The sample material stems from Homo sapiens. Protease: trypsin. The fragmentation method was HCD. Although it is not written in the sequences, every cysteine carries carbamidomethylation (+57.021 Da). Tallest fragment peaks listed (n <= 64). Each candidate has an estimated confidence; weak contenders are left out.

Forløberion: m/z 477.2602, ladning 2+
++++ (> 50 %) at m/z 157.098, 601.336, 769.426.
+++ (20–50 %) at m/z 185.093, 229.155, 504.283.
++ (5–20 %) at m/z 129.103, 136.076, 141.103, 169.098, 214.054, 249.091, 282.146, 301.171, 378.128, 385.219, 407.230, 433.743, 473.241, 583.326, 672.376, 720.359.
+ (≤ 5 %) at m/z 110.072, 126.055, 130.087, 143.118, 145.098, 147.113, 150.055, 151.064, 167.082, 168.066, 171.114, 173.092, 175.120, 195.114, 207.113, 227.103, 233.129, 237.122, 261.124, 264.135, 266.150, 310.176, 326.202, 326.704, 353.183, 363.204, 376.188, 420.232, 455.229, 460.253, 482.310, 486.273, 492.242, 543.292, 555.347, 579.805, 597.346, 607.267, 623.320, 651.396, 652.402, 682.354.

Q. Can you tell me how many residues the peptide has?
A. It has 9 residues.

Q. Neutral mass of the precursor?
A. A neutral mass of 952.506 Da follows from (m/z − 1.00728) × 2.

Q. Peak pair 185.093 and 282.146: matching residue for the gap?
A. Difference 97.053, in line with proline (P) (residue mass 97.053).

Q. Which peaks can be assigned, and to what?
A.
ion	m/z
y1+ +K	147.11
y2+ +Y	310.18
y3+ +P	407.23
y4+ +P	504.28
y5+ +P	601.34
y5++	301.17
y6+ +A	672.38
y7+ +P	769.43
y7++	385.22
y8++ +P	433.74
b2+ +SP	185.09
b3+ +P	282.15
b4+ +A	353.18
y1-H2O+	129.10
y1-NH3+	130.09
y4-H2O+	486.27
b2-H2O+	167.08
b3-H2O+	264.14
a2+	157.10
int(PA-CO)	141.10
int(PA)	169.10
int(PP)	195.11
int(PY-CO)	233.13
int(PY)	261.12
int(PPA)	266.15
int(PPAP)	363.20
int(PPPY)	455.23
int(PAPPPY)	623.32
immonium Y	136.08

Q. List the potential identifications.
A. {"SPPAPPPYK": "99%"}

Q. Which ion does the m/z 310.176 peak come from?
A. The signal at m/z 310.176 corresponds to y2+, namely the last 2 residues (YK), charge 1+.

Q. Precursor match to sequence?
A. The expected m/z is 477.2582, making the error +4.2 ppm.

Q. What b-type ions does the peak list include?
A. b2, b3 and b4.